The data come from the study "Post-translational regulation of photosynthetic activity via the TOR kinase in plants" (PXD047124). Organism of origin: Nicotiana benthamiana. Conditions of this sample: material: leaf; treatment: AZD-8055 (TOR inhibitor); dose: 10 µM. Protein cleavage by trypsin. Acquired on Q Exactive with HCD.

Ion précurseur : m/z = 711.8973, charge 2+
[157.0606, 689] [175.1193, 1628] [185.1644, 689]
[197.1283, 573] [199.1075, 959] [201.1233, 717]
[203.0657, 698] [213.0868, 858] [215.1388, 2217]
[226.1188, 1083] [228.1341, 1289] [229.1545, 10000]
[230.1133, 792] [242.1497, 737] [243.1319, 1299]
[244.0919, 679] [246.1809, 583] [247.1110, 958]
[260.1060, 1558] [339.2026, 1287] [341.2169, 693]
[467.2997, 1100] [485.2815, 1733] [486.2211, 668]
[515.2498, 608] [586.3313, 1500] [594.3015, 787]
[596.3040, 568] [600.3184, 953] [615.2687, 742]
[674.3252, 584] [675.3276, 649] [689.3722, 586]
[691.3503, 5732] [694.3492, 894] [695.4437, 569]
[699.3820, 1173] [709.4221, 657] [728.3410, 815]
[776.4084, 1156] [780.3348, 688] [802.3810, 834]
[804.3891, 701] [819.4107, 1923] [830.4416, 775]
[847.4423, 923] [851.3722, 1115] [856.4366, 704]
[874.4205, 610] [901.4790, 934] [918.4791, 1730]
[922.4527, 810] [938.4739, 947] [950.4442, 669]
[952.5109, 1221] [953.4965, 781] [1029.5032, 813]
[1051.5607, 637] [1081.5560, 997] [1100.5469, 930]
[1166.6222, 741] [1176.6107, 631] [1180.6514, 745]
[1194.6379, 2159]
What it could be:
1. LEDGAELKPQIPL (confident)
Mods: none | Calculated mass: 1421.7766 Da | Precursor error: +2.4 ppm | Backbone bonds with an ion: 8 of 12 | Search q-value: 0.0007 | Observed mass: 1421.780 Da | Stretches of unproven order: L1-E2, D3-A5, P12-L13
Annotated peaks: a2 at 215.1388 | y2 at 229.1545 | b2 at 243.1319 | DGA internal at 244.0919 | PQI internal at 339.2026 | LKPQ internal at 467.2997 | b5 at 486.2211 | b6 at 615.2687 | y6 at 695.4437 | b7 at 728.3410 | b8 at 856.4366 | b9 at 953.4965 | b10 at 1081.5560 | b11-H2O at 1176.6107 | y11 at 1180.6514 | b11 at 1194.6379